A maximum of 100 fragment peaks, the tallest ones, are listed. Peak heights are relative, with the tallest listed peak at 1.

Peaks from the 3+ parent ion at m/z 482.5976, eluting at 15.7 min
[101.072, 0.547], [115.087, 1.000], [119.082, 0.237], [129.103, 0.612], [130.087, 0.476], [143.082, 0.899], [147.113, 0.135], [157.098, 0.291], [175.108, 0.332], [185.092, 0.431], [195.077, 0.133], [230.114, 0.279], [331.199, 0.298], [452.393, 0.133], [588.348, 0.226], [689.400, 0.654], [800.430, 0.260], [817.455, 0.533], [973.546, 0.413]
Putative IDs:
  AATTQGVQTTRPSK	99%
Chemical formula: C59H104N20O22
Mass error: +5.2 ppm
Cleavages seen: 7 of 13
Termini: one end was not made by the enzyme
Order not fixed by the main ion series: T3-Q5, G6-V7, T10-R11, P12-S13
Assigned peaks:
Q immonium	101.072
a2	115.087
y1-H2O	129.103
y1-NH3	130.087
b2	143.082
y1	147.113
y3-H2O^2	157.098
int(PS)	185.092
int(TQ)	230.114
y3	331.199
y5	588.348
y6	689.400
y7-NH3	800.430
y7	817.455
y9	973.546

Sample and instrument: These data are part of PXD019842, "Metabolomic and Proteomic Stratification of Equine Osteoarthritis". This one is from Equus caballus. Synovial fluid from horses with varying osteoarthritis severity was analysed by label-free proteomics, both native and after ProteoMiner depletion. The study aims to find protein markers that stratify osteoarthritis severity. Sample details: material: synovial fluid; extract: native (no depletion). The proteins underwent trypsin digestion. The measurements were made on Q Exactive.